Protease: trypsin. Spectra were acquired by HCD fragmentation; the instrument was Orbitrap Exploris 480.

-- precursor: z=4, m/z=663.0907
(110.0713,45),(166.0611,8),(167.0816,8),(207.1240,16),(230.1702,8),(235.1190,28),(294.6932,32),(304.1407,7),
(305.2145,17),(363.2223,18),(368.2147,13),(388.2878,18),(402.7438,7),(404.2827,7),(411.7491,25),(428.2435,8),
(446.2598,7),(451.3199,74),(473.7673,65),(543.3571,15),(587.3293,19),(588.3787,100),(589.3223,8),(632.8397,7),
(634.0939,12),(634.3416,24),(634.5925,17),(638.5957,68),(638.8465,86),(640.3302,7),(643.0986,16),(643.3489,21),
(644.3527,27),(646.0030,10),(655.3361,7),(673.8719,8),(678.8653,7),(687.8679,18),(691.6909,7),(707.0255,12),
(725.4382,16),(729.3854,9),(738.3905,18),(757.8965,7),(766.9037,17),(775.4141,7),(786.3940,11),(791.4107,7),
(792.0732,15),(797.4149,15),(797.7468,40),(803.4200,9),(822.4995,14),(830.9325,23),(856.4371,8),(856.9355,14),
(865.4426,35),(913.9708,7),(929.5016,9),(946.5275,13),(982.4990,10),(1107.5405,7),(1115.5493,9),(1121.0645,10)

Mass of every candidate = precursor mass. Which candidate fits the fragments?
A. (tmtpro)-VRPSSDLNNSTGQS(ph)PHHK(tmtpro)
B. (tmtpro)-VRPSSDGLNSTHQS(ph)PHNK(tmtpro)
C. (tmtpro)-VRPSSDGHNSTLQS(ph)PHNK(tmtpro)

The peptide is (tmtpro)-VRPSSDLNNSTGQS(ph)PHHK(tmtpro) (A).

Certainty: 0.99
Annotation:
ion	m/z
imm(H)	110.0713
int PH-CO	207.1240
int PH	235.1190
y2 2+	294.6932
intact tag	305.2145
y3 2+	363.2223
b1	404.2827
y4 2+	411.7491
y5-H3PO4 2+	446.2598
y1	451.3199
b6 2+	473.7673
b2-NH3	543.3571
b8 2+	587.3293
y2	588.3787
y8-H3PO4 2+	589.3223
y9-H3PO4 2+	632.8397
prec-H3PO4 4+	638.5957
prec-H3PO4 4+ isotope	638.8465
b9 2+	644.3527
b10-H2O 2+	678.8653
b10 2+	687.8679
y3	725.4382
b11-H2O 2+	729.3854
b11 2+	738.3905
b12-H2O 2+	757.8965
b12 2+	766.9037
y12-H3PO4 2+	803.4200
b13 2+	830.9325
b14-H3PO4 2+	865.4426
b15-H3PO4 2+	913.9708
b6-NH3	929.5016
b6	946.5275
b16-H3PO4 2+	982.4990